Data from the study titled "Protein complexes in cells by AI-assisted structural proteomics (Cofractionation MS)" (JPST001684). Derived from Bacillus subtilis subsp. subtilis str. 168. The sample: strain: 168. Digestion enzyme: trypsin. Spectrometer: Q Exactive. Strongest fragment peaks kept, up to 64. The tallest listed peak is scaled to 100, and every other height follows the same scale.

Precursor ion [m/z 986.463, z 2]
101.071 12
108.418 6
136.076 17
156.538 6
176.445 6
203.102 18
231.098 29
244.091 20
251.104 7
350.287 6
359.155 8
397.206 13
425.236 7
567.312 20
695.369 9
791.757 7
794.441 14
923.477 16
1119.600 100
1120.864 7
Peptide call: TEQDSYEPVEVQGLSYK, probability 0.99
Calculated mass: 1970.9109 Da
Explained intensity: 86%
Bonds covered: 8 of 16
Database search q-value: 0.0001
Protein: Uncharacterized peptidase YuxL (yuxL, P39839)
Position in protein: 141-157
Species: Bacillus subtilis
Matched peaks: 101.071 imm. Q, 136.076 imm. Y, 203.102 a(2), 231.098 b(2), 244.091 int. QD, 359.155 b(3), 397.206 y(3), 425.236 int. PVEV, 567.312 y(5), 695.369 y(6), 794.441 y(7), 923.477 y(8), 1119.600 y(10)